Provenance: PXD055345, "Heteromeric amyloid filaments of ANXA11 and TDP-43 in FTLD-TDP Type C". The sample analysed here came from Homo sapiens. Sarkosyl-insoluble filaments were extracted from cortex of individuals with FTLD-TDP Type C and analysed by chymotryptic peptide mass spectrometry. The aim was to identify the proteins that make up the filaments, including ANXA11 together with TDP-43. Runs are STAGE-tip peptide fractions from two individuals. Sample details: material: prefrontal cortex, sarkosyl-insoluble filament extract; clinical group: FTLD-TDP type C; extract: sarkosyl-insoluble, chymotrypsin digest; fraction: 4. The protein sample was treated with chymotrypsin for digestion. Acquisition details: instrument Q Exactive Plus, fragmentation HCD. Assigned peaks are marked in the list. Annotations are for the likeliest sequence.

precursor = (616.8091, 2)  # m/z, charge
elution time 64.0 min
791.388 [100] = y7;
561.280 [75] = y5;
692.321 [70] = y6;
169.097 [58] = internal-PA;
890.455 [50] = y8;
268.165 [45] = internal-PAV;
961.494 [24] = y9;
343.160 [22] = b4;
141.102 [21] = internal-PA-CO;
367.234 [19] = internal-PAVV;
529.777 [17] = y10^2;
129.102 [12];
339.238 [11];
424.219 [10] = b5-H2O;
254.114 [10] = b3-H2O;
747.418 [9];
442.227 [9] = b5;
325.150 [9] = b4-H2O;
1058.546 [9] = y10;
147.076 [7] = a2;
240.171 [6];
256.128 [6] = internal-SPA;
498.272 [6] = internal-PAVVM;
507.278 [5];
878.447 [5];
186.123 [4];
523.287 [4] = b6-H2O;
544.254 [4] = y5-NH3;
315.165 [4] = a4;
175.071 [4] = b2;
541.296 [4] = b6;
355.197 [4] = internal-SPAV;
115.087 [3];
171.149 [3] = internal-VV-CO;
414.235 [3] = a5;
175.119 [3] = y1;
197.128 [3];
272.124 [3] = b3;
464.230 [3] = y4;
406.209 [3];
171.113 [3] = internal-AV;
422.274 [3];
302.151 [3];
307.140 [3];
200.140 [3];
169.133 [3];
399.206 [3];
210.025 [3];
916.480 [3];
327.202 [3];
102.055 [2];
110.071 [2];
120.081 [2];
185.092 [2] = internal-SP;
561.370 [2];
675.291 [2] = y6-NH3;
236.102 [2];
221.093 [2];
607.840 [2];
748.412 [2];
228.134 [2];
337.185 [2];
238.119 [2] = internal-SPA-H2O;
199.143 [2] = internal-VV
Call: SSPAVVMPTMGR
Confidence: 99%
Mods: none; Molecular formula: C51H89N15O16S2; Theoretical neutral mass: 1231.6053 Da; Matched intensity: 85%; Bond coverage: 8 of 11; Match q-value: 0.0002; Protein match: Methylmalonate-semialdehyde/malonate-semialdehyde dehydrogenase [acylating], mitochondrial (ALDH6A1, Q02252); Position in protein: 524-535; Residues the ladder does not order: T9-G11